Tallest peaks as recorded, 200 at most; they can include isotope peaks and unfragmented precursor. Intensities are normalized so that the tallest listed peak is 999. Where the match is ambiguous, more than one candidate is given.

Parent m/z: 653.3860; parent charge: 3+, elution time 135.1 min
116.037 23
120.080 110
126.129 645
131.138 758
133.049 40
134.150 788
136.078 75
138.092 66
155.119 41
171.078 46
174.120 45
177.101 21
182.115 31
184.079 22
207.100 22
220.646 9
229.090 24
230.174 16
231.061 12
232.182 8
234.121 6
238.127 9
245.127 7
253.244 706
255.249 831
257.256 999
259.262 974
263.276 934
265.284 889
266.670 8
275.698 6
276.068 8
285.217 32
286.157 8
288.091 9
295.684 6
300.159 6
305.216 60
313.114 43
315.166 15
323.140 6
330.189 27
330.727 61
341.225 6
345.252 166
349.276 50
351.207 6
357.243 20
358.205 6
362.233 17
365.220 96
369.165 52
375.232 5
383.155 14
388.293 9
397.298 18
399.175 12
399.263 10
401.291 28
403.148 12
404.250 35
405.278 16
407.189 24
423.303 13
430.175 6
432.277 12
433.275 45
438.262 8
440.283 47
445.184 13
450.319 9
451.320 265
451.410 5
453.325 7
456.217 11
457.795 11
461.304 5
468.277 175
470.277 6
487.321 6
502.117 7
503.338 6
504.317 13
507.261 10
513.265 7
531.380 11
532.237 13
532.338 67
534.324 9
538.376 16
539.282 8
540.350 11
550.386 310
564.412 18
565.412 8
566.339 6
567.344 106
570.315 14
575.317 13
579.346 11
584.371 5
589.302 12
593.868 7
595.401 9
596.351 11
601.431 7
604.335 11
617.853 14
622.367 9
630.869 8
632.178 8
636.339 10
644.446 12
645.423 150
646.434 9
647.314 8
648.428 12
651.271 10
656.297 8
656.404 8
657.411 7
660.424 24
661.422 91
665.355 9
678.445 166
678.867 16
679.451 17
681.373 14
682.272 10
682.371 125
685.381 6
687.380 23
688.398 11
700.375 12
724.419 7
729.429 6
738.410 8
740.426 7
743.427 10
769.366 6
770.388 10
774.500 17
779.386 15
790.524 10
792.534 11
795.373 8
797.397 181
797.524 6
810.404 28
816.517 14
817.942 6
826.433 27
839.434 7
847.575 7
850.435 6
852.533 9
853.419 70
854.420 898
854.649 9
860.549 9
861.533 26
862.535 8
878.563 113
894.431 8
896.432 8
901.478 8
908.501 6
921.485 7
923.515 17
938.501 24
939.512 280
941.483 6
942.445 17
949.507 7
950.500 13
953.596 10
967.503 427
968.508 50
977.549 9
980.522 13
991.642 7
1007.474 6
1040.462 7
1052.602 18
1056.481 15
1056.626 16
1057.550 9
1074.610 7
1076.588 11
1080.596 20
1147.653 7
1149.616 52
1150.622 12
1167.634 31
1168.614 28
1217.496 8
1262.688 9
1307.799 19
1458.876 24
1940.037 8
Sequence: (tmtpro)-YVDDGLISLQVK(tmtpro) (near certain)
Chemical formula: C77[13C]14H150N16[15N]4O26; Bond coverage: 10 of 11; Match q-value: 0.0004; Termini: one end was not made by the enzyme; Residues the ladder does not order: S8-L9
Annotated peaks:
- b5, 854.42
- tag reporter, 134.15
- tag reporter, 131.14
- tag reporter, 126.13
- b6, 967.50
- y2, 550.39
- a6, 939.51
- y1, 451.32
- b4, 797.40
- b1, 468.28
- y3, 678.45
- b3, 682.37
- y5, 878.56
- b2, 567.34
- y3-17, 661.42
- immonium Y, 136.08
- tag ion, 305.22
- b8-18, 1149.62
- b6 13C, 968.51
- a1, 440.28
- y5-17, 861.53
- b7, 1080.60
- y3 13C, 679.45
- y4-17, 774.50
- b4-18, 779.39
- b8-18 13C, 1150.62
- y5-18, 860.55
- b9-18, 1262.69
- y5-17 13C, 862.54
- y6, 991.64
- y6-18(2+), 487.32
- y2(2+), 275.70

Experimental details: The sample under study is from Cricetulus griseus. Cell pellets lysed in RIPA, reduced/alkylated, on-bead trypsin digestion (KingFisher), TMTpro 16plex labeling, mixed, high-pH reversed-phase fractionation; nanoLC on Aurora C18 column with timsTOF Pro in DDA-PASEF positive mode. Protein digestion was performed with trypsin. The instrument used was timsTOF Pro.